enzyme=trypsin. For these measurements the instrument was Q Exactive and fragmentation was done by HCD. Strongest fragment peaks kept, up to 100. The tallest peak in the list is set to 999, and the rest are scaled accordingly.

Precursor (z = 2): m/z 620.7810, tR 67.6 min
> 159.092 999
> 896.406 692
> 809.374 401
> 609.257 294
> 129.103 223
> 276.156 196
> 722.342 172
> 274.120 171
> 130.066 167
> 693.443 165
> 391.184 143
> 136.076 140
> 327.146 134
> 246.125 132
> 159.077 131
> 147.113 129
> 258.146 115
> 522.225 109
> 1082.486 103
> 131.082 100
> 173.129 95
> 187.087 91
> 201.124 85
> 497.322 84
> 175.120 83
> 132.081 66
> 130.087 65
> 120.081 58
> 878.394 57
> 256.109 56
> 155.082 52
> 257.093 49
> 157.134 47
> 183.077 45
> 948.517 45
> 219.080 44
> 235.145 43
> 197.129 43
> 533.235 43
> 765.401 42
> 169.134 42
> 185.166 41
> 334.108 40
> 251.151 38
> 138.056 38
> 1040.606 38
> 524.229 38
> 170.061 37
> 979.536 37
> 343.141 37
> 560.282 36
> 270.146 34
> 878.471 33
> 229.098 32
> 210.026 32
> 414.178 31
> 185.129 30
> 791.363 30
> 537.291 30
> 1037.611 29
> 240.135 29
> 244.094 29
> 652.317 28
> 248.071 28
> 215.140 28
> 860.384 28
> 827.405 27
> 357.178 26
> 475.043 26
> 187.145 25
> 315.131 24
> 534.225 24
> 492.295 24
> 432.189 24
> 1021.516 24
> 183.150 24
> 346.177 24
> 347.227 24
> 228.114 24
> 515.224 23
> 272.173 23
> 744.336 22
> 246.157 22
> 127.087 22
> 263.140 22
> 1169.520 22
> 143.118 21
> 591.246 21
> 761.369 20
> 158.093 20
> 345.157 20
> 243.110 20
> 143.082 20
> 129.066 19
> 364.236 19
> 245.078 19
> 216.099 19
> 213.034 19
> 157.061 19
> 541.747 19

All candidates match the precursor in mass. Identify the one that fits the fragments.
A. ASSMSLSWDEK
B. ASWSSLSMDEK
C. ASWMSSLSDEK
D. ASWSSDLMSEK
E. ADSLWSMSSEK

B fits best. A count of matched b and y ions gives 7 for A, 14 for B, 9 for C, 11 for D and 3 for E.

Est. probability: 0.99
Peak annotations: 147.113: y1; 276.156: y2; 391.184: y3; 522.225: y4; 609.257: y5; 722.342: y6; 809.374: y7; 896.406: y8; 1082.486: y9; 541.747: y9 2+; 1169.520: y10; 159.077: b2; 345.157: b3; 432.189: b4; 129.103: y1-H2O; 130.087: y1-NH3; 258.146: y2-H2O; 591.246: y5-H2O; 791.363: y7-H2O; 878.394: y8-H2O; 533.235: y9-NH3 2+; 327.146: b3-H2O; 414.178: b4-H2O; 131.082: a2; 173.129: internal SL-CO; 201.124: internal SL; 219.080: internal SM; 245.078: internal DE; 246.125: internal SW-CO; 256.109: internal SW-H2O; 274.120: internal SW; 334.108: internal SMD; 159.092: W immonium